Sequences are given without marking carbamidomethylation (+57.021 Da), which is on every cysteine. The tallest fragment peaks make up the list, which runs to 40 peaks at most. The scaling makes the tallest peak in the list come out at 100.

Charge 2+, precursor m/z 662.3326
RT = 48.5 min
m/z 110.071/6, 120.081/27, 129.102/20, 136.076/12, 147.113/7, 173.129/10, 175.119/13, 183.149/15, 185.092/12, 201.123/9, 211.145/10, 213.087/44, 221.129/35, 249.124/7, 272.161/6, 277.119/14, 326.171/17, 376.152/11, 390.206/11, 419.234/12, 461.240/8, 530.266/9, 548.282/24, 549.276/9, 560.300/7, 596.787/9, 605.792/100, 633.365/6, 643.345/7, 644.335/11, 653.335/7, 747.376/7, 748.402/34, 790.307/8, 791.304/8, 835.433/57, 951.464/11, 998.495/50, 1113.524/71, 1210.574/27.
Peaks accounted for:
136.076: immonium Y
173.129: int(SI-CO)
175.119: y1+
183.149: a2+
185.092: int(PD-CO)
201.123: int(SI)
211.145: b2+
213.087: int(PD)
326.171: b3+
376.152: int(PDY)
548.282: y4+
596.787: y10-H2O++
605.792: y10++
653.335: precursor-H2O++
748.402: y6+
835.433: y7+
998.495: y8+
1113.524: y9+
1210.574: y10+
Likeliest peptide: LPDYSSIEIMR (prob. 0.99)
PTMs: none; Monoisotopic mass: 1322.6540 Da; Mass error: -2.6 ppm; Matched intensity: 69%; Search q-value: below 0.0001; Organism: Homo sapiens; Order not shown by the fragments: S6-I7, E8-M10

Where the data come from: This one is from Homo sapiens. Sample details: material: cell lysate affinity pull-down. Protease for the digest: trypsin. MS/MS on Q Exactive Plus, fragmentation by HCD.